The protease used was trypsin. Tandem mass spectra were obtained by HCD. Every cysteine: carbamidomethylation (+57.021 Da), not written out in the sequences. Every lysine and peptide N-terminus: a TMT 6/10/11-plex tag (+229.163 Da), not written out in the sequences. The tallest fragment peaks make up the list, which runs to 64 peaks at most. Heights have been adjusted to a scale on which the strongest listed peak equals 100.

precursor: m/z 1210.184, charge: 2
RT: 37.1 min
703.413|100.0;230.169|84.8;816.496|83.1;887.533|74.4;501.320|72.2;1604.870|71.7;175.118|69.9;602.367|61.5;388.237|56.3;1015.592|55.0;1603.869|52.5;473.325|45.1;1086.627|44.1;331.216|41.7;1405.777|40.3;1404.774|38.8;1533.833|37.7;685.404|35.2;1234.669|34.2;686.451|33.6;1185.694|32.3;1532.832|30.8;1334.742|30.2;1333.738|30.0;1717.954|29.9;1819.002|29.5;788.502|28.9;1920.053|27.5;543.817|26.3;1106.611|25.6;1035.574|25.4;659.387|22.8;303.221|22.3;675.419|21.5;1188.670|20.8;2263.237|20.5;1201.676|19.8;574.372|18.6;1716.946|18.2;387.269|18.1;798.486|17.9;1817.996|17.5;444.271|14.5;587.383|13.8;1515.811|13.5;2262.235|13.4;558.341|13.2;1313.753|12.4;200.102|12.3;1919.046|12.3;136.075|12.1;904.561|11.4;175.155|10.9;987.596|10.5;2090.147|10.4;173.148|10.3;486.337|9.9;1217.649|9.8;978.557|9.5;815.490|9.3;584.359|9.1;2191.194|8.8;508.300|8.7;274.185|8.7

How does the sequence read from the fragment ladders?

The precursor sits at m/z 1210.184 with charge 2+, so the neutral mass is 2418.353 Da.

y series | from C-terminus | start H2O + H+ (19.018):
y1 175.118: +156.100 = R
y2 274.185: +99.067 = V
y3 387.269: +113.084 = L/I
y4 486.337: +99.068 = V
y5 587.383: +101.046 = T
y6 686.451: +99.068 = V
y7 815.490: +129.039 = E
y8 978.557: +163.067 = Y
y9 1035.574: +57.017 = G
y10 1106.611: +71.037 = A
y11 1234.669: +128.058 = Q
y12 1333.738: +99.069 = V
y13 1404.774: +71.036 = A
y14 1532.832: +128.058 = Q
y15 1603.869: +71.037 = A
y16 1716.946: +113.077 = L/I
y17 1817.996: +101.050 = T
y18 1919.046: +101.050 = T
Gap between the last y ion and the whole peptide (MH+): 500.31 = residues not identified by this step

The b ions, taken from the N-terminus, build up from a proton (1.007):
b1 331.216: +330.209 = T with the terminal +229.16
b2 388.237: +57.021 = G
b3 501.320: +113.083 = L/I
b4 602.367: +101.047 = T
b5 703.413: +101.046 = T
b6 816.496: +113.083 = L/I
b7 887.533: +71.037 = A
b8 1015.592: +128.059 = Q
b9 1086.627: +71.035 = A
b10 1185.694: +99.067 = V
b11 1313.753: +128.059 = Q
b? 1604.870: +291.117 = perhaps Q + Y (order unknown)

So the match is TGLTTLAQAVQAGYEVTVLVR, and its mass works out to 2418.369 Da. The steps do not tell L from I, so the letters chosen there are not shown by the ladders.

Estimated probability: 0.99
Ion assignments:
b5: 703.41
tag ion: 230.17
b6: 816.50
b7: 887.53
b3: 501.32
b14: 1604.87
y1: 175.12
b4: 602.37
b2: 388.24
b8: 1015.59
y15: 1603.87
a3: 473.33
b9: 1086.63
b1: 331.22
y13 isotope: 1405.78
y13: 1404.77
y14 isotope: 1533.83
b5-H2O: 685.40
y11: 1234.67
y6: 686.45
b10: 1185.69
y14: 1532.83
y12 isotope: 1334.74
y12: 1333.74
y16 isotope: 1717.95
y17 isotope: 1819.00
a6: 788.50
y18 isotope: 1920.05
y10: 1106.61
y9: 1035.57
a1: 303.22
a5: 675.42
prec-NH3++: 1201.68
a4: 574.37
y16: 1716.95
y3: 387.27
b6-H2O: 798.49
y17: 1818.00
y5: 587.38
y14-NH3: 1515.81
b11: 1313.75
int(AQ): 200.10
y18: 1919.05
immonium Y: 136.08
a8: 987.60
y4: 486.34
y11-NH3: 1217.65
y8: 978.56
y7: 815.49
b4-H2O: 584.36
y2: 274.19